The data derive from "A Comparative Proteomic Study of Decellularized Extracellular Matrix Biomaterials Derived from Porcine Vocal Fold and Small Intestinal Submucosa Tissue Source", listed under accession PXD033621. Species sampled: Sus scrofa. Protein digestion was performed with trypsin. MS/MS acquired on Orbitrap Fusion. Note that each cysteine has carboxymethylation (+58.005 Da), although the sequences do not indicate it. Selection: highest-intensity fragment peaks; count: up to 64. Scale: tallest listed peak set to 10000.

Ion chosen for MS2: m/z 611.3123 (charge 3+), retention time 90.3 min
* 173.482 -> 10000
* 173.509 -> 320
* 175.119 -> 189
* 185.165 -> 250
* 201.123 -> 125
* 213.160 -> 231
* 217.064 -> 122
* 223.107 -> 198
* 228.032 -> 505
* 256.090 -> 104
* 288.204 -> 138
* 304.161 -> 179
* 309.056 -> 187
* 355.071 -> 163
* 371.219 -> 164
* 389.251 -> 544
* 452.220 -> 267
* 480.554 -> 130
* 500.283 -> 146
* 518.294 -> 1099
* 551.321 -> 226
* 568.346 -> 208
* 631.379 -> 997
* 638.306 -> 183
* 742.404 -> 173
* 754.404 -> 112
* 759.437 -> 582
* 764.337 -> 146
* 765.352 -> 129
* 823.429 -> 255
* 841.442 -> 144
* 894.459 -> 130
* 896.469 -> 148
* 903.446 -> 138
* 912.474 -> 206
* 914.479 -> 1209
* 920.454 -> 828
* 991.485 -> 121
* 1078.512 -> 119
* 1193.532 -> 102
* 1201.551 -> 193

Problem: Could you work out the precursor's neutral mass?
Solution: It comes to 1830.915 Da, via (m/z − 1.00728) × 3.

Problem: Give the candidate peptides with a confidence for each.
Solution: VLGQGLADSACQLETLR 99%

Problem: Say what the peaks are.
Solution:
175.119  y1
185.165  a2
213.160  b2
288.204  y2
371.219  y6-H2O^2
389.251  y3
452.220  y7-NH3^2
500.283  y4-H2O
518.294  y4
551.321  b6-NH3
568.346  b6
631.379  y5
742.404  y6-NH3
754.404  b8
759.437  y6
823.429  b9-H2O
841.442  b9
894.459  b10-H2O
912.474  b10
920.454  y7
991.485  y8
1078.512  y9
1193.532  y10
1201.551  b12

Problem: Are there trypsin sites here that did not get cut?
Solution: None.

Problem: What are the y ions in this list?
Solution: y1, y2, y3, y4, y5, y6, y7, y8, y9 and y10.

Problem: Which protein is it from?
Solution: Ribonuclease inhibitor (RNH1, P10775), residues 184 to 200 (shared; other genes: 14).

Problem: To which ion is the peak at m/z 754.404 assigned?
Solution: At m/z 754.404: b8, corresponding to the first 8 residues (VLGQGLAD), charge 1+.